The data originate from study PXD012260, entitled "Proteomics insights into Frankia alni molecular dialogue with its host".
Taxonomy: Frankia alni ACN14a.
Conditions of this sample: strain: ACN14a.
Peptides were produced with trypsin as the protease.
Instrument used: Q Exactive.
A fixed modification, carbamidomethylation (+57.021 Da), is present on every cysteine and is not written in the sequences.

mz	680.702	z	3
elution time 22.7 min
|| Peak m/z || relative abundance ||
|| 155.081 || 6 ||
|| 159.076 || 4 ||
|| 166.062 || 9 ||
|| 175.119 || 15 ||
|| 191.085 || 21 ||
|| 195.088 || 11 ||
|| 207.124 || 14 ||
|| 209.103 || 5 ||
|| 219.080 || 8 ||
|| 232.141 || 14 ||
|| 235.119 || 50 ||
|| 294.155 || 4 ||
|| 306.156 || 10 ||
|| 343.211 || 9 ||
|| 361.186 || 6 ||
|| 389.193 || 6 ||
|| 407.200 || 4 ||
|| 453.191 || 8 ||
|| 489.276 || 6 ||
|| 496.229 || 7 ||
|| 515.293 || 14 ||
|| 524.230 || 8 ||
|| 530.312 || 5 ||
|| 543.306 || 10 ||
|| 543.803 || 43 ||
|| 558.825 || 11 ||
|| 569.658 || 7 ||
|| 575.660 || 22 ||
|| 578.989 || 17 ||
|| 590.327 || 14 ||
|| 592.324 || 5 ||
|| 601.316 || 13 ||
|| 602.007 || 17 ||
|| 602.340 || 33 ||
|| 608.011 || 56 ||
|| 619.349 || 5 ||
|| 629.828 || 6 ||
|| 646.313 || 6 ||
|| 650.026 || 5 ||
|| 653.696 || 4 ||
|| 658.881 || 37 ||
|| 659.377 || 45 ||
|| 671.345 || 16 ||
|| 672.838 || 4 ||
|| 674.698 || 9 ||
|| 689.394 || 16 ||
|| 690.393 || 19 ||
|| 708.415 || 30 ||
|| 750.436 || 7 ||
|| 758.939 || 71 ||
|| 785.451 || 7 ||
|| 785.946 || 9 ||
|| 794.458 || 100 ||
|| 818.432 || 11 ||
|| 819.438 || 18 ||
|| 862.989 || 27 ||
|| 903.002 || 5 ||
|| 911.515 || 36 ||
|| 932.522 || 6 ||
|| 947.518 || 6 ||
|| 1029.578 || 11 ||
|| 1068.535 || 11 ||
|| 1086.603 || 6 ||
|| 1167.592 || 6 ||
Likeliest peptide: M[+15.9949]APHATVLSGPAAIAHRPAR, probability 0.99
PTMs: oxidation on M1
Calculated monoisotopic mass: 2039.0847 Da
Matched intensity: 65%
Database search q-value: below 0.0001
Protein: Glycosyl transferase (FRAAL1253, Q0RRA6)
Protein's organism: Frankia alni
Residues whose order the peaks leave open: M1-A2, P11-R17, P18-A19
Fragment matches:
- 155.08: b2-CH4SO
- 175.12: y1
- 191.09: a2
- 207.12: PH-CO internal
- 209.10: HA internal
- 219.08: b2
- 235.12: PH internal
- 306.16: APH internal
- 343.21: y3
- 389.19: b4-CH4SO
- 453.19: b4
- 524.23: b5
- 530.31: y10++
- 558.83: y11++
- 575.66: y17+++
- 602.34: y12++
- 608.01: y18+++
- 619.35: y5-NH3
- 658.88: y13++
- 659.38: y13++ isotope
- 674.70: precursor-H2O+++
- 708.42: y14++
- 758.94: y15++
- 785.45: y16-H2O++
- 785.95: y16-NH3++
- 794.46: y16++
- 862.99: y17++
- 903.00: y18-NH3++
- 911.52: y18++